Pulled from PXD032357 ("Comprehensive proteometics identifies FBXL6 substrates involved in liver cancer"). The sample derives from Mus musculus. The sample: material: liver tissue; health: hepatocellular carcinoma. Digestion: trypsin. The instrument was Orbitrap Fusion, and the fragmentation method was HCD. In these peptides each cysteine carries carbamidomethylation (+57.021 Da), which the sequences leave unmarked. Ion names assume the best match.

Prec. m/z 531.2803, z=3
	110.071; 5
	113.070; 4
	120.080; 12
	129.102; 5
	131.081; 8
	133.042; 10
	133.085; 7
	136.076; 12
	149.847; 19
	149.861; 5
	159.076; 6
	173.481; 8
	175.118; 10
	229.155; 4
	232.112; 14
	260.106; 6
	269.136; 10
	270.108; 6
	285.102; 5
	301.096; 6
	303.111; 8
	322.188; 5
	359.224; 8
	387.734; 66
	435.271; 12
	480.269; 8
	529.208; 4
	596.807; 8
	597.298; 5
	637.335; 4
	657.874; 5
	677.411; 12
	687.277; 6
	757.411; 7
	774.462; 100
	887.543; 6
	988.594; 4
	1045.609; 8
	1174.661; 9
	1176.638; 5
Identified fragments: [(120.080, "imm(F)"), (131.081, "a2"), (133.042, "imm(C(cam))"), (159.076, "b2"), (175.118, "y1"), (232.112, "internal-CV-CO"), (260.106, "internal-CV"), (301.096, "b3-H2O"), (322.188, "y2"), (387.734, "y5^2"), (435.271, "y3"), (529.208, "b5-H2O"), (677.411, "y4"), (687.277, "b7-H2O"), (774.462, "y5"), (887.543, "y6"), (988.594, "y7"), (1045.609, "y8"), (1174.661, "y9")]
Sequence: GTCVEGTIPK[GG]LFR
How sure: firm
Modifications: a diglycine remnant of ubiquitin on K10
Elemental formula: C69H114N20O21S
Calculated monoisotopic mass: 1590.8188 Da
Precursor mass error: +0.2 ppm
Explained intensity: 67%
Backbone bonds with an ion: 10 of 12
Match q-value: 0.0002
From protein: Ubiquitin carboxyl-terminal hydrolase 7 (Usp7, Q6A4J8)
Residues: 314-326
Protein's organism: Mus musculus
Precursor neutral mass: 1590.819 Da
Order not fixed by the main ion series: G1-T2, C3-V4